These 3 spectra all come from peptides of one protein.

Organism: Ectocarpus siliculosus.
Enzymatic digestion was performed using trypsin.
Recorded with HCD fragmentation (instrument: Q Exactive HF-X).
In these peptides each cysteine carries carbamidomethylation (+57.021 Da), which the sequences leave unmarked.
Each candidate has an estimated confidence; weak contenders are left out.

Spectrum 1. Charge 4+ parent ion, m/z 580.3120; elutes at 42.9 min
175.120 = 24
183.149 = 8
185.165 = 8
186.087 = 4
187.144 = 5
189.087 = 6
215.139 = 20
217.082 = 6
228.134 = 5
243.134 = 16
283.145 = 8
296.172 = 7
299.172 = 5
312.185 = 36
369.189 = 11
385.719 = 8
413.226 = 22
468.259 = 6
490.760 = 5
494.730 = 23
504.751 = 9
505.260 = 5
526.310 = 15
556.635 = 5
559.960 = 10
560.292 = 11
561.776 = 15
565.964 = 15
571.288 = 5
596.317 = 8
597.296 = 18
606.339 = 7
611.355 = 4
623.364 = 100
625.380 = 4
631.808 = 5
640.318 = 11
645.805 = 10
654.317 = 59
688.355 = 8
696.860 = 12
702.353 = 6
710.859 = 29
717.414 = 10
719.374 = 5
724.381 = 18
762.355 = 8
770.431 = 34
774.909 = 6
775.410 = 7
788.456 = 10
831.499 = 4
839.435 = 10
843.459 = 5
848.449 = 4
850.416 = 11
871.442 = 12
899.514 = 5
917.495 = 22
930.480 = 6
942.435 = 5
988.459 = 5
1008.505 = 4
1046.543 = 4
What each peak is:
| m/z | ion |
|---|---|
| 175.120 | y1 +R |
| 413.226 | y3 +TH |
| 526.310 | y4 +L |
| 623.364 | y5 +P |
| 312.185 | y5++ |
| 770.431 | y6 +F |
| 385.719 | y6++ |
| 369.189 | b3 +RPD |
| 468.259 | b4 +V |
| 596.317 | b5 +Q |
| 724.381 | b6 +Q |
| 871.442 | b7 +F |
| 1008.505 | b8 +H |
| 504.751 | b8++ |
| 561.776 | b9++ +N |
| 597.296 | b10++ +A |
| 654.317 | b11++ +N |
| 710.859 | b12++ +I |
| 774.909 | b13++ +K |
| 848.449 | b14++ +F |
| 565.964 | b14+++ |
| 606.339 | y5-NH3 |
| 645.805 | b11-NH3++ |
| 702.353 | b12-NH3++ |
| 839.435 | b14-H2O++ |
| 186.087 | int. NA |
| 187.144 | int. LT-CO |
| 215.139 | int. LT |
| 228.134 | int. VQ |
| 299.172 | int. ANI |
| 775.410 | b13++ 13C |
Candidate sequences:
1. RPDVQQFHNANIKFPLTHR: almost certain

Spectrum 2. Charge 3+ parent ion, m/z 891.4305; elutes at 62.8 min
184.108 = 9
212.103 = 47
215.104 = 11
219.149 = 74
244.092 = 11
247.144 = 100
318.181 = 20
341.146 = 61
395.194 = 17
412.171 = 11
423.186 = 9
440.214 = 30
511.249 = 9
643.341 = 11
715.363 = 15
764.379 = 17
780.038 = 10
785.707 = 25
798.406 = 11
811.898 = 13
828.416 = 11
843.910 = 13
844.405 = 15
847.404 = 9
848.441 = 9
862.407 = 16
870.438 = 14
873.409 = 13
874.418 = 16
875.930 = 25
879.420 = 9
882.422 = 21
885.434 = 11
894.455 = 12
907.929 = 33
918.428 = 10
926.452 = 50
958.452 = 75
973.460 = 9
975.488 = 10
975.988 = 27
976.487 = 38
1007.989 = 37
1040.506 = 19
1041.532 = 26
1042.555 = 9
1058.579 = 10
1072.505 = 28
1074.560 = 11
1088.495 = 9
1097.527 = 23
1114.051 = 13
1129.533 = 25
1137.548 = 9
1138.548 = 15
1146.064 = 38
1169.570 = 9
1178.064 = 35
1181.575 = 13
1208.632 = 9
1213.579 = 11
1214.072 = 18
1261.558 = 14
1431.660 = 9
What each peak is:
| m/z | ion |
|---|---|
| 715.363 | y5 |
| 862.407 | y6 +M(ox) |
| 975.488 | y7 +L |
| 1138.548 | y8 +Y |
| 843.910 | y12++ |
| 879.420 | y13++ +A |
| 907.929 | y14++ +G |
| 958.452 | y15++ +T |
| 1007.989 | y16++ +V |
| 1072.505 | y17++ +E |
| 1129.533 | y18++ +N |
| 1178.064 | y19++ +P |
| 785.707 | y19+++ |
| 1213.579 | y20++ +A |
| 247.144 | b2 +VF |
| 318.181 | b3 +A |
| 798.406 | y6-CH4SO |
| 423.186 | y6-NH3++ |
| 1074.560 | y8-CH4SO |
| 811.898 | y12-CH4SO++ |
| 875.930 | y14-CH4SO++ |
| 926.452 | y15-CH4SO++ |
| 975.988 | y16-CH4SO++ |
| 1040.506 | y17-CH4SO++ |
| 1097.527 | y18-CH4SO++ |
| 1146.064 | y19-CH4SO++ |
| 1181.575 | y20-CH4SO++ |
| 219.149 | a2 |
| 885.434 | p-H2O+++ |
| 341.146 | int. PNE |
| 440.214 | int. PNEV |
| 844.405 | y12++ 13C |
| 976.487 | y16-CH4SO++ 13C |
| 1214.072 | y20++ 13C |
Candidate sequences:
1. VFAPNEVTGASQFWYLM(ox)HQM(ox)RK: almost certain

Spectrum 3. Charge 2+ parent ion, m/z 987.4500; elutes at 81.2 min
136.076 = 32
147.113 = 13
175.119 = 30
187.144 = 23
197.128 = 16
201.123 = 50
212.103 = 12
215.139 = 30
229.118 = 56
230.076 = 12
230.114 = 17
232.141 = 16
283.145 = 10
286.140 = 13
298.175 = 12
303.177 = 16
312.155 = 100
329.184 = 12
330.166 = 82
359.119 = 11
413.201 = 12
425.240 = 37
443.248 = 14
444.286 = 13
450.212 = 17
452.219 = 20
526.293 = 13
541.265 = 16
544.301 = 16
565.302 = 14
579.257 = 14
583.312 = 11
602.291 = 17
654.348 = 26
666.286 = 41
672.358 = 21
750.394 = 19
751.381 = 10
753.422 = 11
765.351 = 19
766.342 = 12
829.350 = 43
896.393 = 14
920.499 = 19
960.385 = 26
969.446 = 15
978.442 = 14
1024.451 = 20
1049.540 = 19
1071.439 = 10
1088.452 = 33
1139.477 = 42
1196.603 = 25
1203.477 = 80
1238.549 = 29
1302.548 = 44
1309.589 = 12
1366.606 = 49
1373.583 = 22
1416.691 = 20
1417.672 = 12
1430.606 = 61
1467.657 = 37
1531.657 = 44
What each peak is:
| m/z | ion |
|---|---|
| 175.119 | y1 +R |
| 232.141 | y2 +G |
| 303.177 | y3 +A |
| 450.212 | y4 +M(ox) |
| 579.257 | y5 +E |
| 666.286 | y6 +S |
| 829.350 | y7 +Y |
| 960.385 | y8 +M |
| 1088.452 | y9 +Q |
| 1203.477 | y10 +D |
| 1302.548 | y11 +V |
| 1373.583 | y12 +A |
| 1430.606 | y13 +G |
| 1531.657 | y14 +T |
| 229.118 | b2 +DL |
| 330.166 | b3 +T |
| 443.248 | b4 +L |
| 544.301 | b5 +T |
| 672.358 | b7 +GA |
| 602.291 | y6-CH4SO |
| 765.351 | y7-CH4SO |
| 896.393 | y8-CH4SO |
| 1024.451 | y9-CH4SO |
| 1139.477 | y10-CH4SO |
| 1238.549 | y11-CH4SO |
| 1309.589 | y12-CH4SO |
| 1366.606 | y13-CH4SO |
| 1467.657 | y14-CH4SO |
| 312.155 | b3-H2O |
| 425.240 | b4-H2O |
| 526.293 | b5-H2O |
| 583.312 | b6-H2O |
| 654.348 | b7-H2O |
| 753.422 | b8-H2O |
| 201.123 | a2 |
| 978.442 | p-H2O++ |
| 187.144 | int. LT-CO |
| 197.128 | int. LT-H2O |
| 212.103 | int. TGA-H2O |
| 215.139 | int. LT |
| 230.114 | int. TGA |
| 286.140 | int. AVD |
| 329.184 | int. TGAV |
| 136.076 | immonium Y |
Candidate sequences:
1. DLTLTGAVDQMYSEM(ox)AGR: almost certain

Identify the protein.
Ribosomal protein L18 (Esi_0321_0011, D8LL36).

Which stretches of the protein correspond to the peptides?
VFAPNEVTGASQFWYLMHQMRK (90-111), DLTLTGAVDQMYSEMAGR (157-174), RPDVQQFHNANIKFPLTHR (197-215).

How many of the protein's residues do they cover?
25% (59 of 238 residues).